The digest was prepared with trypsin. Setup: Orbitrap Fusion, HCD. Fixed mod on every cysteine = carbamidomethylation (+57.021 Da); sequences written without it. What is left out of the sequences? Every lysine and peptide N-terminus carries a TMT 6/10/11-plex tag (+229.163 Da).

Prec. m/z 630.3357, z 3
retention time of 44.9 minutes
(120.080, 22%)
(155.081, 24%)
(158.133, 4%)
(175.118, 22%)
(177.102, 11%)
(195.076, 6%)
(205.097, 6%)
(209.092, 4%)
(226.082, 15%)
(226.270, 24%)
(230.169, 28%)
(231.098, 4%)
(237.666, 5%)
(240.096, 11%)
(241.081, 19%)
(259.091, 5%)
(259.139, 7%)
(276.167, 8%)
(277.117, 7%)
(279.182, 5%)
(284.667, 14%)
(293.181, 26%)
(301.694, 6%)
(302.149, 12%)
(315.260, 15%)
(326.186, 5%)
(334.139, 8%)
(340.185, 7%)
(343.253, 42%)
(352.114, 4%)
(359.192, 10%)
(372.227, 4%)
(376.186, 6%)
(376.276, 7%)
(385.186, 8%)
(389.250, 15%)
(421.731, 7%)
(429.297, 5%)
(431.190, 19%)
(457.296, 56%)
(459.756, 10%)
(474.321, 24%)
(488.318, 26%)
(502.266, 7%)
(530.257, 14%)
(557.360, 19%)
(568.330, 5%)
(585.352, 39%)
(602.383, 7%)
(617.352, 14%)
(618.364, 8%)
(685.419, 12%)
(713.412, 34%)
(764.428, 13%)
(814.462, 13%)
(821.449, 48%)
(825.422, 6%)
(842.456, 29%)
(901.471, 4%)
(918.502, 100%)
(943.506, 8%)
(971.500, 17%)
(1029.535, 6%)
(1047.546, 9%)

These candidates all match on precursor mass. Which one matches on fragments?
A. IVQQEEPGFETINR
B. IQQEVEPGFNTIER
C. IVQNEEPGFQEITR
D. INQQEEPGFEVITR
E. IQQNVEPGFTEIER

D, that is, INQQEEPGFEVITR. Matches among the b and y ions: 2 for A, 2 for B, 4 for C, 15 for D and 3 for E.

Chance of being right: 99%
Fragment matches: 120.080 Imm-F | 155.081 internal-PG | 175.118 y1+ | 177.102 internal-GF-CO | 205.097 internal-GF | 230.169 whole tag | 231.098 internal-EE-CO | 241.081 internal-EE-H2O | 259.091 internal-EE | 259.139 y2-NH3+ | 276.167 y2+ | 277.117 internal-FE | 302.149 internal-PGF | 315.260 a1+ | 334.139 internal-GFE | 343.253 b1+ | 372.227 y3-NH3+ | 376.186 internal-FEV | 389.250 y3+ | 429.297 a2+ | 431.190 internal-EPGF | 457.296 b2+ | 459.756 y8++ | 488.318 y4+ | 530.257 internal-PGFEV | 557.360 a3+ | 568.330 b3-NH3+ | 585.352 b3+ | 685.419 a4+ | 713.412 b4+ | 764.428 y6+ | 814.462 a5+ | 821.449 y7+ | 825.422 b5-NH3+ | 842.456 b5+ | 901.471 y8-NH3+ | 918.502 y8+ | 943.506 a6+ | 971.500 b6+ | 1029.535 y9-H2O+ | 1047.546 y9+